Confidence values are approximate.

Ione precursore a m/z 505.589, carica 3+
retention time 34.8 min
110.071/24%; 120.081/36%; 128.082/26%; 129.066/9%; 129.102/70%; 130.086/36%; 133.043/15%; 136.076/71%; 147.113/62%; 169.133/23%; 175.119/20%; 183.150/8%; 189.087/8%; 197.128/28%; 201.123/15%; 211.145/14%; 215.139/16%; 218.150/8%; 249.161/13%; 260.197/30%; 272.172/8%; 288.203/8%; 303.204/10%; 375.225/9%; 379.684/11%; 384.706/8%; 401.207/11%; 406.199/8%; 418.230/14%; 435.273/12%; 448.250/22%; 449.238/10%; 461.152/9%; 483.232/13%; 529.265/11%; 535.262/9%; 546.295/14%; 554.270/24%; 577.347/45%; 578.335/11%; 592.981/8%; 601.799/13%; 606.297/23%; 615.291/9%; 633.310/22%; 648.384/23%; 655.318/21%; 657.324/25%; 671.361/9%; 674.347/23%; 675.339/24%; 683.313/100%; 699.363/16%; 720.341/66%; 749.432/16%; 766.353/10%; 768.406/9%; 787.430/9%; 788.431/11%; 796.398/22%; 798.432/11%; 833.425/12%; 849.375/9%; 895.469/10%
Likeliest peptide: YRSAGAC[Carbamidomethyl]TAAAFLR 99%
Mods: carbamidomethylation on C7 | Calculated mass: 1513.7460 Da | Intensity explained: 22% | Bonds covered: 8 of 13 | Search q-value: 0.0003 | From protein: Cytosol aminopeptidase (Lap3, Q9CPY7) | Residues: 456-469 | Species: Mus musculus | Measured neutral mass: 1513.745 Da | Residues whose order the peaks leave open: Y1-G5
Annotated peaks: 120.081 immonium F; 133.043 immonium C(cam); 136.076 immonium Y; 175.119 y1; 288.203 y2; 435.273 y3; 535.262 b5; 577.347 y5; 606.297 b6; 648.384 y6; 749.432 y7; 849.375 b8-H2O
Probably mixed in: YRYAELSEEDLK, 3+, precursor 505.91. Ions: 147.113 y1; 260.197 y2; 375.225 y3; 483.232 b3; 554.270 b4; 633.310 y5; 683.313 b5; 720.341 y6; 796.398 b6; 833.425 y7

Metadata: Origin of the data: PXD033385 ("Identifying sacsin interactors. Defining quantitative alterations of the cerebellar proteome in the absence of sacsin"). Organisms in this study: Homo sapiens and Mus musculus. The protease here was trypsin. For these spectra the fragmentation method was HCD.